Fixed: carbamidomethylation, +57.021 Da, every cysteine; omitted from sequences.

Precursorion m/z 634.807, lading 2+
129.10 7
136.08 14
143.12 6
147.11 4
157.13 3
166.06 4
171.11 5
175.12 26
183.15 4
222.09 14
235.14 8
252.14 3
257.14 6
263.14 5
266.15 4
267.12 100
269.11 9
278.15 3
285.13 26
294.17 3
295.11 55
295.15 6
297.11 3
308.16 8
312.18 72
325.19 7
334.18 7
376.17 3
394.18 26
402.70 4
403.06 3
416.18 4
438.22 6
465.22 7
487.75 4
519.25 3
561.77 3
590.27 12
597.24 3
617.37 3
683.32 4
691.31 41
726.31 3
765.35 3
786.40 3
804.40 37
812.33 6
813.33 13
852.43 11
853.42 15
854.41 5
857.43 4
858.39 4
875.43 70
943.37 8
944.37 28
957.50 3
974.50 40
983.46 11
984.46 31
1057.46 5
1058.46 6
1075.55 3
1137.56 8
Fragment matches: 136.08 (immonium Y), 143.12 (VA-CO internal), 171.11 (VA internal), 175.12 (y1+), 235.14 (YV-CO internal), 263.14 (YV internal), 267.12 (a2+), 295.11 (b2+), 295.15 (y2-NH3+), 312.18 (y2+), 334.18 (YVA internal), 376.17 (b3-H2O+), 394.18 (b3+), 402.70 (y6++), 438.22 (y7++), 465.22 (b4+), 487.75 (y8++), 590.27 (y4+), 691.31 (y5+), 804.40 (y6+), 857.43 (y7-H2O+), 875.43 (y7+), 974.50 (y8+), 1137.56 (y9+)
Candidates, best first:
#1 MYVALTYDHR (99%)
Modifications: none | Molecular formula: C57H85N15O16S | Calculated mass: 1267.6019 Da | Matched intensity: 66% | Backbone bonds with an ion: 8 of 9 | From protein: Dihydrolipoyllysine-residue succinyltransferase component of 2-oxoglutarate dehydrogenase complex, mitochondrial (DLST, P36957) | Location: 416-425 | Organism: Homo sapiens | Cleavage: one end was not made by the enzyme | Stretches of unproven order: Y7-D8

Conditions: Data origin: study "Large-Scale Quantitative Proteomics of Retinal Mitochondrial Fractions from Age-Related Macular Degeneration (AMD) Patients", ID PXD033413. The sample originates from Homo sapiens. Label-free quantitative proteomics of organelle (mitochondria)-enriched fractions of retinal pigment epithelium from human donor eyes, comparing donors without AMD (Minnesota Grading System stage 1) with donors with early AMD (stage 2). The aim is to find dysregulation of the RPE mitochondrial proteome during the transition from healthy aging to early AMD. Sample details: material: retinal pigment epithelium, organelle-enriched fraction; clinical group: early AMD (Minnesota Grading System stage 2). Protease for the digest: trypsin. Acquired on Orbitrap Fusion Lumos.